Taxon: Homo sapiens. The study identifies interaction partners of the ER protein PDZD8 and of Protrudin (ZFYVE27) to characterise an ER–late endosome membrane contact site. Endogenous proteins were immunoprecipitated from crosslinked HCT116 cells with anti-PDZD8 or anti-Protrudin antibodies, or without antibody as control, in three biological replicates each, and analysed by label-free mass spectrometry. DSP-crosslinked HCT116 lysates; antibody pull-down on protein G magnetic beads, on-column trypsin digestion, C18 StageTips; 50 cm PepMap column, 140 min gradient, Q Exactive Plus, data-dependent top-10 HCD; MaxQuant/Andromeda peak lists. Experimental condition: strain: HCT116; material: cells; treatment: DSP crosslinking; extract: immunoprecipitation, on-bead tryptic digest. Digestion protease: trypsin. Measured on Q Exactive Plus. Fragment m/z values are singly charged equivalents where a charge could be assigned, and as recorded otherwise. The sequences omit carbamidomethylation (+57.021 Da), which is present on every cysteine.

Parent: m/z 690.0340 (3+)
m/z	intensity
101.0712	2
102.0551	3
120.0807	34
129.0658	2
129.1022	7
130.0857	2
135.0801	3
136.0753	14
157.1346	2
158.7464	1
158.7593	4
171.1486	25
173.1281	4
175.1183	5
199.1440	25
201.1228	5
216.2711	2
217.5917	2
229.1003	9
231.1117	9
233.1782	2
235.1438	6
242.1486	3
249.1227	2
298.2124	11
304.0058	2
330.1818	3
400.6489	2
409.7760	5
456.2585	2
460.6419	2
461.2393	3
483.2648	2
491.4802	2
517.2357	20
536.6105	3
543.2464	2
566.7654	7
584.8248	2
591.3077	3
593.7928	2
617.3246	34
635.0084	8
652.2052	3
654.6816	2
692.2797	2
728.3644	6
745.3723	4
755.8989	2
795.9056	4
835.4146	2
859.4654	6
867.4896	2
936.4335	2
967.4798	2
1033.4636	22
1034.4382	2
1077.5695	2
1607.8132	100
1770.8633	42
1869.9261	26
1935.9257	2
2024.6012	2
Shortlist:
1. VVVYPSNQTLKDYLSWR 90%
Modifications: none
Chemical formula: C96H146N24O27
Precursor error: +0.6 ppm
Matched intensity: 51%
Bond coverage: 6 of 16
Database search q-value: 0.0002
Organism: Homo sapiens
Peak assignments: imm. Q 101.0712 | imm. Y 136.0753 | a2 171.1486 | internal LS-28 173.1281 | y1 175.1183 | b2 199.1440 | internal LS 201.1228 | b3 298.2124 | y9^2 591.3077 | y12^2 755.8989 | y13-17^2 795.9056 | y13 1607.8132 | y14 1770.8633 | y15 1869.9261